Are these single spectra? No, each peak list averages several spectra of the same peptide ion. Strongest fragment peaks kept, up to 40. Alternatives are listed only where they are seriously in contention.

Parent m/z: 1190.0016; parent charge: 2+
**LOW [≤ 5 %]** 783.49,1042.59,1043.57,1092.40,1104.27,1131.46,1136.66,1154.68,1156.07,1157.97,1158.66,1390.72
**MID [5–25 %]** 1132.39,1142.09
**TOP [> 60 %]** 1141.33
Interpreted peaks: y6 at 783.49; y8 at 1043.57; y17²⁺ at 1104.27; parent-H3PO4²⁺ at 1141.33; y11-H3PO4 at 1390.72
Suggested sequence: GDLYLNSQYS[Phospho]DMEKHEDVR - 45%; or GDLYLNS[Phospho]QYSDMEKHEDVR - 25%; or GDLY[Phospho]LNSQYSDMEKHEDVR - 15%; or GDLYLNSQY[Phospho]SDMEKHEDVR - 5%
Same sequence; the site is what is uncertain.

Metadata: The sample comes from Plasmodium falciparum. Fragmentation: CID. Fragment tolerance: 0.5 m/z.